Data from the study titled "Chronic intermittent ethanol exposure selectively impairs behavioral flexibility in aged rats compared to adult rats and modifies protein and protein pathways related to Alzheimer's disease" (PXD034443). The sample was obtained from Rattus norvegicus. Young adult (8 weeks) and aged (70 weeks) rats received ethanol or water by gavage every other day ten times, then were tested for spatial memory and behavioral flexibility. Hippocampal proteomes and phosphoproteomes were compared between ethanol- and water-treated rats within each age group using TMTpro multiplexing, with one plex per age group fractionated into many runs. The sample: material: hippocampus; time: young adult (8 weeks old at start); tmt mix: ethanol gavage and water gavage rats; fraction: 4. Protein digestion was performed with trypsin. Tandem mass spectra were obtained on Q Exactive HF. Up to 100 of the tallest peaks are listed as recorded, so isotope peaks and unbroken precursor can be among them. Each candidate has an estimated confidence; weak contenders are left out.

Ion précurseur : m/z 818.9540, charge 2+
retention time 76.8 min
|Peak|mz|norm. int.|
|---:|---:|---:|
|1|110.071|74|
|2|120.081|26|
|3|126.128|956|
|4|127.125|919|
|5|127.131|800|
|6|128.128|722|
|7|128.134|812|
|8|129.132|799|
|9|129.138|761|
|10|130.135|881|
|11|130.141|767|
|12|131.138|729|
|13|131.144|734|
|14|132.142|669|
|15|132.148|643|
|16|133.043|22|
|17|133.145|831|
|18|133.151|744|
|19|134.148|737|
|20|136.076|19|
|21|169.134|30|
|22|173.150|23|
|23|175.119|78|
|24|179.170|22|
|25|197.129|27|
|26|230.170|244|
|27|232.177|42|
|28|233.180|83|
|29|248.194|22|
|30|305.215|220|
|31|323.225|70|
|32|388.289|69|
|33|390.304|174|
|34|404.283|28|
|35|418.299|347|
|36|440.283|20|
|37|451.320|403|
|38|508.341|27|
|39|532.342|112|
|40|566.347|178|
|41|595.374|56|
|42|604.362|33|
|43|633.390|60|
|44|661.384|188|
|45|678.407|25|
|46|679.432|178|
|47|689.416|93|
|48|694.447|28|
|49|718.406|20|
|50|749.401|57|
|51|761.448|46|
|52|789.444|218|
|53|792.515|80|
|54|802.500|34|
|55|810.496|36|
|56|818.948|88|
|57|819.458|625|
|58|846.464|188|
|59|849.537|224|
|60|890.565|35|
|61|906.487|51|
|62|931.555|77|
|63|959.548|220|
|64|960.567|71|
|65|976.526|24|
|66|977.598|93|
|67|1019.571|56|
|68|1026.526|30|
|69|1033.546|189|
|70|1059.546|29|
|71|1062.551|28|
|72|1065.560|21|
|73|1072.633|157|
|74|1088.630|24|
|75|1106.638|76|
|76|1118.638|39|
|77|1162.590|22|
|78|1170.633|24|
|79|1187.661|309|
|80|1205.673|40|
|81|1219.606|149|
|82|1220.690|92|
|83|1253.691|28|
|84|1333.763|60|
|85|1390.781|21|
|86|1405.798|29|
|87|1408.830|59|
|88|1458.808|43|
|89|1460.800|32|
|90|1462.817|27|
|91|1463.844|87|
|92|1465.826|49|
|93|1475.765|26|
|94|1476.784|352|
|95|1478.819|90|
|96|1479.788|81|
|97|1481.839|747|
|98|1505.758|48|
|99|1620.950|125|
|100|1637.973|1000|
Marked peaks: 126.128 is tag reporter; 127.125 is tag reporter; 127.131 is tag reporter; 128.128 is tag reporter; 128.134 is tag reporter; 129.132 is tag reporter; 129.138 is tag reporter; 130.135 is tag reporter; 130.141 is tag reporter; 131.138 is tag reporter; 131.144 is tag reporter; 132.142 is tag reporter; 132.148 is tag reporter; 133.043 is imm C(cam); 133.145 is tag reporter; 133.151 is tag reporter; 134.148 is tag reporter; 175.119 is y1; 305.215 is intact tag; 390.304 is a1; 418.299 is b1; 604.362 is b3; 633.390 is a4; 661.384 is b4; 906.487 is b7; 976.526 is y9; 1019.571 is b8; 1033.546 is y10; 1118.638 is b9; 1162.590 is y11; 1219.606 is y12
Hits:
* [+304.2071]-IGEGSTGIVC[+57.0215]LAR - 0.99
Matched intensity: 65%
Protein match: non-specific serine/threonine protein kinase (Pak6, A0ABK0LCF1)
Protein positions: 413-425
Protein's organism: Rattus norvegicus
Observed mass: 1635.893 Da